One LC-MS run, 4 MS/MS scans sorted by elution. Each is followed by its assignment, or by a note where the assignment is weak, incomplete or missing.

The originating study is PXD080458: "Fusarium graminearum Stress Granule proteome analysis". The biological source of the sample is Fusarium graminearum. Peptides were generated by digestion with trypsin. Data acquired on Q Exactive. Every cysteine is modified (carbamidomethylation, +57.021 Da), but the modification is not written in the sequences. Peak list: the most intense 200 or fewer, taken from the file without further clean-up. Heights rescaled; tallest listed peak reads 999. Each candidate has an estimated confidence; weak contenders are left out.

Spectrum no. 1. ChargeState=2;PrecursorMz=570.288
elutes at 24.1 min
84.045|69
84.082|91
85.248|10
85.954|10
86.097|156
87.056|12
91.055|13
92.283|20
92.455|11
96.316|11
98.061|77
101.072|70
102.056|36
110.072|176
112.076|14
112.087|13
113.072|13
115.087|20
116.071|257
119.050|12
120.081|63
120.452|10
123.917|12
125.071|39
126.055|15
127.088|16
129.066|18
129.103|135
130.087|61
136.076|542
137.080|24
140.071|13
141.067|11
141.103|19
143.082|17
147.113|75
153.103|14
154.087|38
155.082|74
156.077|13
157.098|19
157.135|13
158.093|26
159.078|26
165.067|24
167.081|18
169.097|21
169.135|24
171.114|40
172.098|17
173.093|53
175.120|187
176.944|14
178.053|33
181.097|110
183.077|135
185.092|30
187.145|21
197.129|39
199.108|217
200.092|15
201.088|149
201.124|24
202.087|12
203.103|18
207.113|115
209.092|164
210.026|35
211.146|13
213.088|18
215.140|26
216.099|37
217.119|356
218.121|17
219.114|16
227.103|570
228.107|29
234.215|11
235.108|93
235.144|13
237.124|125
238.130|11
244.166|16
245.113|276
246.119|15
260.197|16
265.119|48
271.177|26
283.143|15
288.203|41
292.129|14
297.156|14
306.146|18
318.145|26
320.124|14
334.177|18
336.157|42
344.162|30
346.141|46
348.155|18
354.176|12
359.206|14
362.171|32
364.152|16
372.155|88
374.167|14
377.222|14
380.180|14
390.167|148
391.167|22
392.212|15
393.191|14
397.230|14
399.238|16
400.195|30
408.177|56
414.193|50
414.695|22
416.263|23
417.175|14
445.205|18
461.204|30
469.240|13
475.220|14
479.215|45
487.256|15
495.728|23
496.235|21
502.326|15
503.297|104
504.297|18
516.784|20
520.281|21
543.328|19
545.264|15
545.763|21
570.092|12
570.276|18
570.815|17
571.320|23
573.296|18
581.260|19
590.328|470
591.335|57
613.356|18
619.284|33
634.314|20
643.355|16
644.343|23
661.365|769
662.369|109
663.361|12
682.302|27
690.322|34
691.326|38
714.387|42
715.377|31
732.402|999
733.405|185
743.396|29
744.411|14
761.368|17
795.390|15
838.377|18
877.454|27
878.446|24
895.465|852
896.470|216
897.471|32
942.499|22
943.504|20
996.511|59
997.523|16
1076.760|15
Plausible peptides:
1. [+42.0106]-TTYAASSQIR (prob. 85%)
Fragment matches: 732.402 -> y7, 895.465 -> y8, 661.365 -> y6, 227.103 -> b2-18, 136.076 -> imm. Y, 590.328 -> y5, 217.119 -> a2, 245.113 -> b2, 116.071 -> a1, 896.470 -> y8 13C, 175.120 -> y1, 733.405 -> y7 13C, 86.097 -> imm. L/I, 390.167 -> b3-18, 237.124 -> internal TY-28, 207.113 -> internal YA-28, 662.369 -> y6 13C, 503.297 -> y4, 235.108 -> internal YA, 101.072 -> imm. Q, 84.045 -> imm. Q-17, 996.511 -> y9, 591.335 -> y5 13C, 408.177 -> b3, 265.119 -> internal TY, 479.215 -> b4, 336.157 -> internal TYA, 714.387 -> y7-18, 288.203 -> y2, 216.099 -> internal SQ, 897.471 -> y8 13C2, 715.377 -> y7-17, 461.204 -> b4-18, 228.107 -> b2-18 13C, 877.454 -> y8-18, 158.093 -> y1-17, 271.177 -> y2-17, 318.145 -> internal TYA-18, 159.078 -> internal AS, 137.080 -> imm. Y 13C, 878.446 -> y8-17, 416.263 -> y3, 644.343 -> y6-17, 391.167 -> b3-18 13C, 115.087 -> internal AA-28, 504.297 -> y4 13C, 306.146 -> internal YAA, 573.296 -> y5-17, 143.082 -> internal AA, 218.121 -> a2 13C, 643.355 -> y6-18, 399.238 -> y3-17, 997.523 -> y9 13C, 246.119 -> b2 13C, 380.180 -> a3, 374.167 -> internal ASSQ, 112.087 -> imm. R-17, 141.067 -> internal AS-18, 238.130 -> internal TY-28 13C

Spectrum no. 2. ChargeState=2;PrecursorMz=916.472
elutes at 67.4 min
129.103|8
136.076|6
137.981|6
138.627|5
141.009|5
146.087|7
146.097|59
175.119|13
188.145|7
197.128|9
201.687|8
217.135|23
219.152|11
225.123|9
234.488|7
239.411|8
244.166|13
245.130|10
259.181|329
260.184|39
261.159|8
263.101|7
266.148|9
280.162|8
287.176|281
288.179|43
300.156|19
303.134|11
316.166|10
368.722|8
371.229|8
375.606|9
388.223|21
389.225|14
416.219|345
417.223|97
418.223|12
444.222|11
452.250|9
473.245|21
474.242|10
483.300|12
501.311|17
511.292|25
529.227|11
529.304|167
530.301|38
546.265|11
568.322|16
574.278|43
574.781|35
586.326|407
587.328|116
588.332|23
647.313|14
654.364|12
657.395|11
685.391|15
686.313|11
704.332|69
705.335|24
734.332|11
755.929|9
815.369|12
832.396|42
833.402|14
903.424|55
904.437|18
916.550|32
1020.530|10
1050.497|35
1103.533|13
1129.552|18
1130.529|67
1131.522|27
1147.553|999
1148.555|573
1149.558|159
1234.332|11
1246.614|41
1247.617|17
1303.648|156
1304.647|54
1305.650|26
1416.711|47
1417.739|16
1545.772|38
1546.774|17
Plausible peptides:
1. [+26.0157]-LFELGVPFAQGTENQR (prob. 85%)
Fragment matches: 1147.553 -> y10, 1148.555 -> y10 13C, 586.326 -> b5, 416.219 -> b3, 259.181 -> a2, 287.176 -> b2, 529.304 -> b4, 1149.558 -> y10 13C2, 1303.648 -> y12, 587.328 -> b5 13C, 417.223 -> b3 13C, 704.332 -> y6, 1130.529 -> y10-17, 903.424 -> y8, 1304.647 -> y12 13C, 1416.711 -> y13, 288.179 -> b2 13C, 574.278 -> y10(2+), 832.396 -> y7, 1246.614 -> y11, 260.184 -> a2 13C, 1545.772 -> y14, 1050.497 -> y9, 574.781 -> y10(2+) 13C, 1305.650 -> y12 13C2, 511.292 -> b4-18, 705.335 -> y6 13C, 588.332 -> b5 13C2, 217.135 -> internal PF-28, 388.223 -> a3, 300.156 -> internal ELG, 1129.552 -> y10-18, 1546.774 -> y14 13C, 501.311 -> a4, 1247.617 -> y11 13C, 568.322 -> b5-18, 685.391 -> b6, 833.402 -> y7 13C, 647.313 -> y5, 175.119 -> y1, 815.369 -> y7-17, 418.223 -> b3 13C2, 546.265 -> y4, 444.222 -> internal PFAQ, 657.395 -> a6, 316.166 -> internal PFA, 245.130 -> internal PF, 197.128 -> internal VP

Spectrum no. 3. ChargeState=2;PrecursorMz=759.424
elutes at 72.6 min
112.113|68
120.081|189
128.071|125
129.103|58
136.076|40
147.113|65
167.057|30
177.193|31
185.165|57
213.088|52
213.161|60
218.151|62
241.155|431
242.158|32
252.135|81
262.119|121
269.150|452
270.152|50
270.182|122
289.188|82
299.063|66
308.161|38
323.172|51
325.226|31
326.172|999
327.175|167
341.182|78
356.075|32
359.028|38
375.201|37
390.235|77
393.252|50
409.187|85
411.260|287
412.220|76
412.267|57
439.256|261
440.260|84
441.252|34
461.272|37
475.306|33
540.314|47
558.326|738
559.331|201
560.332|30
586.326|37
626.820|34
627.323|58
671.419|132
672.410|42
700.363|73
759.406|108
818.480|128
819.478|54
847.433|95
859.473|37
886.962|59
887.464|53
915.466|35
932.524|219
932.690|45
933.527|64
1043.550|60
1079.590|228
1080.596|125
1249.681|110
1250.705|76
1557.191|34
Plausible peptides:
1. [+26.0157]-LEGLFNFLPATAAK (prob. 90%)
Fragment matches: 326.172 -> b3, 558.326 -> y6, 269.150 -> b2, 241.155 -> a2, 411.260 -> a4, 439.256 -> b4, 1079.590 -> y10, 932.524 -> y9, 559.331 -> y6 13C, 120.081 -> imm. F, 327.175 -> b3 13C, 818.480 -> y8, 1080.596 -> y10 13C, 262.119 -> internal FN, 847.433 -> b7, 409.187 -> internal FNF, 440.260 -> b4 13C, 289.188 -> y3, 341.182 -> internal PATA, 390.235 -> y4, 412.220 -> internal PATAA, 700.363 -> b6, 112.113 -> a1, 147.113 -> y1, 933.527 -> y9 13C, 218.151 -> y2, 129.103 -> y1-18, 412.267 -> a4 13C, 819.478 -> y8 13C, 270.152 -> b2 13C, 540.314 -> y6-18, 308.161 -> b3-18, 375.201 -> internal LFN, 461.272 -> y5, 586.326 -> b5, 242.158 -> a2 13C, 560.332 -> y6 13C2

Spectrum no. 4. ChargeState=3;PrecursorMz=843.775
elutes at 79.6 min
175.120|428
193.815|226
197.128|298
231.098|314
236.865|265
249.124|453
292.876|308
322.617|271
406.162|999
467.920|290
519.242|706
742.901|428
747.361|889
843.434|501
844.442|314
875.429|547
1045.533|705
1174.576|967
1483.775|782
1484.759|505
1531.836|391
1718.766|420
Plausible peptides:
1. [+42.0106]-AYEILTELAPVIEGLQSEQEVR (prob. 35%)
Fragment matches: 406.162 -> b3, 1174.576 -> y10, 747.361 -> y6, 1483.775 -> y13, 519.242 -> b4, 1045.533 -> y9, 875.429 -> y7, 1484.759 -> b13, 249.124 -> a2, 175.120 -> y1, 231.098 -> internal TE, 197.128 -> internal PV